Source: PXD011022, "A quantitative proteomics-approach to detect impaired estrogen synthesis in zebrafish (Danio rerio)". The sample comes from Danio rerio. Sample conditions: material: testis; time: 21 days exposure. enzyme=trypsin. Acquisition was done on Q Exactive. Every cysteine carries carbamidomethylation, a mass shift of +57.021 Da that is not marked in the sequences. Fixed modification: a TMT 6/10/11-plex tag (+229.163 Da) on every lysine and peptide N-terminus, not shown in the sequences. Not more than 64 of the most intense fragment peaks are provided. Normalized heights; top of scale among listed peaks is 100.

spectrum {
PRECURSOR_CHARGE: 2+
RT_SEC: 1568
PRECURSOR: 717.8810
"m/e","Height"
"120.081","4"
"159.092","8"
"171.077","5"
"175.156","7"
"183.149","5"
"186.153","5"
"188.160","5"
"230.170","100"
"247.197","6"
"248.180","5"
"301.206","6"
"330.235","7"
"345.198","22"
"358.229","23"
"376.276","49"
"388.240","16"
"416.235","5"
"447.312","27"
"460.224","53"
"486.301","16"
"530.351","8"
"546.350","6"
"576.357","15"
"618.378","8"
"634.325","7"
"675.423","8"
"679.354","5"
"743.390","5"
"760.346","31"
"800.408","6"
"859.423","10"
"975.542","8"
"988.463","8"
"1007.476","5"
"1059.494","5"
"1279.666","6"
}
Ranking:
1) DDWNVEAK (almost certain, 99%)
PTMs: only the fixed ones
Theoretical neutral mass: 1433.7556 Da
Precursor mass error: -5.7 ppm
Explained intensity: 67%
Bonds covered: 6 of 7
Protein match: Ras-related protein Rab-36 (rab36, A0PJQ5)
Order taken from the database: W3-N4
Matched peaks: 376.276: y1 | 447.312: y2 | 576.357: y3 | 675.423: y4 | 975.542: y6 | 345.198: b1 | 460.224: b2 | 760.346: b4 | 859.423: b5 | 988.463: b6 | 1059.494: b7 | 159.092: imm. W | 230.170: intact tag